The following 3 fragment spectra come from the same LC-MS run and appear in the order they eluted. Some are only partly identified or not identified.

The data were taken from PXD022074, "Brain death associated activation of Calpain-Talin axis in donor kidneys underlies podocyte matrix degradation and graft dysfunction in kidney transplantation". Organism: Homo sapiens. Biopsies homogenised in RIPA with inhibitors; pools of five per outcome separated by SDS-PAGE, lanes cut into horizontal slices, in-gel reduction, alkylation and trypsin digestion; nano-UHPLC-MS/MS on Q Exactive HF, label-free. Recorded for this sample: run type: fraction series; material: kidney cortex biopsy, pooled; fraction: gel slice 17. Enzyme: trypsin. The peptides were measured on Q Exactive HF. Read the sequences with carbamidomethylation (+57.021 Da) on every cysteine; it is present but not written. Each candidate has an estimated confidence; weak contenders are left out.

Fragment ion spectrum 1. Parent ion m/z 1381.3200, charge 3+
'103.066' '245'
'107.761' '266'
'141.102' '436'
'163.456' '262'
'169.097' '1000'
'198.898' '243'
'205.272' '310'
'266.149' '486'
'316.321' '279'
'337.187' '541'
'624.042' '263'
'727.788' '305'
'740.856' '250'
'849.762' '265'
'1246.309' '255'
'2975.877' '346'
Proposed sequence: APPAPGPASGGSGEVDELFDVKNAFYIGSYQQCINEAQR at M+2 (0.35); alternatively APPAPGPASGGSGEVDELFDVKN[Deamidated]AFYIGSYQQCINEAQR at M+1 (0.10); alternatively APPAPGPASGGSGEVDELFDVKNAFYIGSYQQCIN[Deamidated]EAQR at M+1 (0.10)
Deamidation and a 13C precursor both add about 1 Da.
Peaks accounted for under the best match: 141.10 (a2), 169.10 (b2), 266.15 (b3), 337.19 (b4)

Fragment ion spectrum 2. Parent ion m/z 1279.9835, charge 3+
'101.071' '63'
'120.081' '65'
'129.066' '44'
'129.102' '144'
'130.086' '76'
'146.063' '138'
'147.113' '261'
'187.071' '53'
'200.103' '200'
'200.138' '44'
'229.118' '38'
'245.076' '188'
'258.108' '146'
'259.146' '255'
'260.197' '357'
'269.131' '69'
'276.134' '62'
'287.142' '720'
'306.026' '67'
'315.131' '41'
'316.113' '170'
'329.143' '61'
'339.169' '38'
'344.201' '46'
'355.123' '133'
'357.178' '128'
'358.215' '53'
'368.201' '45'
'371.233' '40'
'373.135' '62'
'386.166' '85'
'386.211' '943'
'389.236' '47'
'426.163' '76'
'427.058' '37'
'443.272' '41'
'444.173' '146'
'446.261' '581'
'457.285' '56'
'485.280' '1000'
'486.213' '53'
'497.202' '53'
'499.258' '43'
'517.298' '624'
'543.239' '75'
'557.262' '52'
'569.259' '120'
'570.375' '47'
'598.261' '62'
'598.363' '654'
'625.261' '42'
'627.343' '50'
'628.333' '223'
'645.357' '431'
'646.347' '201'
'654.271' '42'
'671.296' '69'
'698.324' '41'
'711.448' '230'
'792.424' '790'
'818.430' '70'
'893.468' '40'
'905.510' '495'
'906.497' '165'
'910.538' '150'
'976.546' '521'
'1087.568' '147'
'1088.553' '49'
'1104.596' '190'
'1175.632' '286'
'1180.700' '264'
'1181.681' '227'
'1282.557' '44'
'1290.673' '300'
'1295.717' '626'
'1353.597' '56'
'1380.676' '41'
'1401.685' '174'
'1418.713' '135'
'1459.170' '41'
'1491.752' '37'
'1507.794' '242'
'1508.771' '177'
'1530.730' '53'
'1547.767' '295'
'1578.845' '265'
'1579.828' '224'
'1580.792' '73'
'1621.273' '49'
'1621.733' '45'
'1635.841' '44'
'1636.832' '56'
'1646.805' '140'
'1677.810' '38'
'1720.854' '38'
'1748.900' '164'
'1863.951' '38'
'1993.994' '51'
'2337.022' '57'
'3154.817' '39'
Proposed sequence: [Delta:H(2)C(2)]-M[Oxidation]LVVLLQANRDPDAGIDEAQVEQDAQALFQAGELK (0.90)
PTMs: an acetaldehyde adduct on the N-terminus and oxidation on M1
Monoisotopic mass: 3836.9255 Da
Cleavages seen: 26 of 34
From protein: Annexin A5 (ANXA5, P08758)
Organism: Homo sapiens
Order taken from the database: M1-L2, Q7-A8, N9-R10, P12-D13, I16-D17, E18-V21
Peaks accounted for: 101.07 (Q immonium), 120.08 (F immonium), 129.07 (internal AG), 129.10 (y1-H2O), 130.09 (y1-NH3), 146.06 (a1), 147.11 (y1), 187.07 (internal DA), 200.10 (internal QA), 229.12 (internal ID), 245.08 (internal DE), 258.11 (internal EQ), 259.15 (a2), 260.20 (y2), 269.13 (b2-H2O), 276.13 (internal FQ), 287.14 (b2), 315.13 (internal QDA), 316.11 (internal DEA), 329.14 (internal EAQ), 339.17 (internal QVE-H2O), 355.12 (internal EQD-H2O), 357.18 (internal QVE), 358.22 (a3), 368.20 (b3-H2O), 371.23 (y3-H2O), 373.14 (internal EQD), 386.17 (internal DAQA), 386.21 (b3), 389.24 (y3), 444.17 (internal DEAQ), 446.26 (y4), 457.29 (a4), 485.28 (b4), 517.30 (y5), 569.26 (internal PDAGID), 598.36 (b5), 627.34 (y6-H2O), 628.33 (y6-NH3), 645.36 (y6), 711.45 (b6), 792.42 (y7), 818.43 (b15 2+), 905.51 (y8), 910.54 (b8), 976.55 (y9), 1087.57 (y10-NH3), 1104.60 (y10), 1175.63 (y11), 1180.70 (b10), 1290.67 (y12), 1295.72 (b11), 1401.69 (y13-NH3), 1418.71 (y13), 1507.79 (b13), 1530.73 (y14-NH3), 1547.77 (y14), 1578.85 (b14), 1635.84 (b15), 1636.83 (b15 iso1), 1863.95 (b17)

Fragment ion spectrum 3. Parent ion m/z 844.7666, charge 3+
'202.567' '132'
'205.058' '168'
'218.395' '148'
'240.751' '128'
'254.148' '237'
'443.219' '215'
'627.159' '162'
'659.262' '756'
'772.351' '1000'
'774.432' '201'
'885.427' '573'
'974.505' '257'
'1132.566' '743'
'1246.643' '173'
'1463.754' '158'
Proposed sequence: [Delta:H(2)C(2)]-ICNNMLLAISMIGTAEAMNLGIR (0.40)
Peaks accounted for: 659.26 (b5), 772.35 (b6), 774.43 (y7), 885.43 (b7), 974.51 (y9), 1132.57 (y11), 1463.75 (y14)